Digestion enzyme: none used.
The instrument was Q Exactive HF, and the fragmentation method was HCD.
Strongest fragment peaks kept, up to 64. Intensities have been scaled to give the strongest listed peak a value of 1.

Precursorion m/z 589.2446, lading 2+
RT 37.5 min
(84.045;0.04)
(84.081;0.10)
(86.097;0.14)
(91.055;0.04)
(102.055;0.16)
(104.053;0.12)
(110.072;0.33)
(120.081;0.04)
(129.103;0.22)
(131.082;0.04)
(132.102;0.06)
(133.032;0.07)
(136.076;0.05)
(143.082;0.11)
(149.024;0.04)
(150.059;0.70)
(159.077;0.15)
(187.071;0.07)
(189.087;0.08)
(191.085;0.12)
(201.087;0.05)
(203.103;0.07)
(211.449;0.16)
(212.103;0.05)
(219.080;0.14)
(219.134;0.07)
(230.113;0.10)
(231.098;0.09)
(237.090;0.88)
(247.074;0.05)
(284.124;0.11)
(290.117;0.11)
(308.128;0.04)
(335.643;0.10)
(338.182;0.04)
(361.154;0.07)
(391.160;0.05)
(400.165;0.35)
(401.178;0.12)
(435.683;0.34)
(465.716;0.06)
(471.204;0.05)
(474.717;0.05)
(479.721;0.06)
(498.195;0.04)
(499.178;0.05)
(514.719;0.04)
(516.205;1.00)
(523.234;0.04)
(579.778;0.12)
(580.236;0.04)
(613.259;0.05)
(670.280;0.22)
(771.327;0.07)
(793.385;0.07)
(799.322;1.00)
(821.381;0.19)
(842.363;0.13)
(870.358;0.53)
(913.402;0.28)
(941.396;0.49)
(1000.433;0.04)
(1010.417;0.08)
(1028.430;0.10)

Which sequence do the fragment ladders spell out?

Precursor (2+) at m/z 589.2446: neutral mass 1176.475 Da.

y ladder, read from the C-terminal end, beginning with water plus a proton (19.018):
y1 150.059: +131.041 = M
y2 237.090: +87.031 = S
y3 308.128: +71.038 = A
Whole peptide (MH+) minus the last y ion: 869.35 = a gap, left open

b series from the N-terminal end, starting value H+ (1.007):
b(n) 401.178: +400.171 = a gap, left open
b(n) 516.205: +115.027 = D
b(n) 613.259: +97.054 = P
b(n) 670.280: +57.021 = G
b(n) 799.322: +129.042 = E
b(n) 870.358: +71.036 = A
b(n) 941.396: +71.038 = A
b(n) 1028.430: +87.034 = S
Between the last b ion and the whole peptide (MH+ - H2O): 131.04 = M

Sequence with mass gaps: (400.171 Da)DPGEAASM.

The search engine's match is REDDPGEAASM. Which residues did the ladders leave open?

400.171: RED, 400.171 by calculation
Its calculated mass is 1176.472 Da, and the precursor gives 1176.475.

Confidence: 0.99
Peak labels:
b7 799.32
b4 516.21
y2 237.09
y1 150.06
b8 870.36
b9 941.40
b7 2+ 400.17
b8 2+ 435.68
a9 913.40
b6 670.28
immonium E 102.06
internal-AS 159.08
y2-H2O 219.08
a8 842.36
b3 401.18
immonium M 104.05
y3-H2O 290.12
internal-AA 143.08
internal-PGE 284.12
b6 2+ 335.64
internal-AAS 230.11
b10 1028.43
b10-H2O 1010.42
a7 771.33
internal-GE 187.07
y4-H2O 361.15
b9 2+ 471.20
b7-H2O 2+ 391.16
internal-AAS-H2O 212.10
b5 613.26
internal-EA 201.09
b4-NH3 499.18
a10 1000.43
b10 2+ 514.72
p-H2O 2+ 580.24
y3 308.13
immonium E-H2O 84.05
internal-AS-CO 131.08
b4-H2O 498.20